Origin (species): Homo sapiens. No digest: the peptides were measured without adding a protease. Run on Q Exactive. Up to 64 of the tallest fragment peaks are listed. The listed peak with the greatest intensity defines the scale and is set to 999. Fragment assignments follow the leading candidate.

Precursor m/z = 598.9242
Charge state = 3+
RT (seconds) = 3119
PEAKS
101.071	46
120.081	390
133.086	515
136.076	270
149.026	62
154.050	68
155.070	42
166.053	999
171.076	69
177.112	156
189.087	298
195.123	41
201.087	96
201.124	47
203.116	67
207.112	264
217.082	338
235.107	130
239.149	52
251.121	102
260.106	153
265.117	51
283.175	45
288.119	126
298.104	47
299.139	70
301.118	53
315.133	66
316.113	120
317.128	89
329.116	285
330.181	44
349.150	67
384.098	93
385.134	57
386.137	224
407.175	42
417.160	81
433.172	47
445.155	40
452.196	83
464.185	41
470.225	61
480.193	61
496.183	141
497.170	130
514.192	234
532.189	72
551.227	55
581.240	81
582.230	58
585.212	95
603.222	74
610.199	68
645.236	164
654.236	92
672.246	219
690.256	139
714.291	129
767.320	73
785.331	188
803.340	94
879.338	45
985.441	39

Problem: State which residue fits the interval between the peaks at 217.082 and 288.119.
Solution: The gap amounts to 71.037; the matching residue is alanine (A) at residue mass 71.037.

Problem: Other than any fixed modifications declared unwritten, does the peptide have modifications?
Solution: Yes. Mods: oxidation on M16.

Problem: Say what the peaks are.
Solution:
166.053 y1 +M(ox)
329.116 y2 +Y
386.137 y3 +G
514.192 y4 +Q
645.236 y5 +M
879.338 y7 +SF
217.082 b2 +SE
288.119 b3 +A
417.160 b4 +E
532.189 b5 +D
603.222 b6 +A
690.256 b7 +S
803.340 b8 +L
265.117 y2-CH4SO
496.183 y4-H2O
497.170 y4-NH3
581.240 y5-CH4SO
585.212 b6-H2O
672.246 b7-H2O
785.331 b8-H2O
985.441 b10-H2O
189.087 a2
201.087 internal EA
201.124 internal SL
207.112 internal SF-CO
235.107 internal SF
260.106 internal MQ
298.104 internal AED-H2O
316.113 internal AED
317.128 internal MQG
349.150 internal QGY
407.175 internal FMQ
445.155 internal EAED
480.193 internal MQGY
101.071 imm. Q
120.081 imm. F
136.076 imm. Y

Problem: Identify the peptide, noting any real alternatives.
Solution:
1. SEAEDASLLSFMQGYM(ox) (high, 99%)

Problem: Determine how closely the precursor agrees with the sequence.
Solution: +1.1 ppm, based on a calculated m/z of 598.9235.

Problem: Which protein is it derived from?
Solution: Apolipoprotein C-III (APOC3, P02656), residues 21 to 36.